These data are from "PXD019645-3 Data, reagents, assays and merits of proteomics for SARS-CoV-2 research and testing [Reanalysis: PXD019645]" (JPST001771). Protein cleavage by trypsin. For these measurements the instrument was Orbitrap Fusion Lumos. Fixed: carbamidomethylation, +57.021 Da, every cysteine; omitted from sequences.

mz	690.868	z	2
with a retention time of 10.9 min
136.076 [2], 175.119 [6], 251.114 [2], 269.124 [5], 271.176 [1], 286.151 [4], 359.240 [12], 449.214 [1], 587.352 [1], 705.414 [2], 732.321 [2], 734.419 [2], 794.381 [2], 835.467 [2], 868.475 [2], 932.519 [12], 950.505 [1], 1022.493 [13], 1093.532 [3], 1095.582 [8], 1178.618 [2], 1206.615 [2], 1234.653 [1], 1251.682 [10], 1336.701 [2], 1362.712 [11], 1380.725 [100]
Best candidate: ERYPTFIDALR (prob. 99%)
Formula: C63H97N17O18 | Monoisotopic mass: 1379.7197 Da | Intensity explained: 89% | Cleavages seen: 9 of 10 | Neutral mass: 1379.721 Da | Stretches of unproven order: I7-D8
Labelled peaks: 175.119 y1+ | 359.240 y3+ | 587.352 y5+ | 734.419 y6+ | 835.467 y7+ | 932.519 y8+ | 1095.582 y9+ | 1251.682 y10+ | 286.151 b2+ | 449.214 b3+ | 794.381 b6+ | 1022.493 b8+ | 1093.532 b9+ | 1206.615 b10+ | 271.176 y2-NH3+ | 1234.653 y10-NH3+ | 269.124 b2-NH3+ | 1178.618 a10+ | 1380.725 precursor+ | 136.076 imm. Y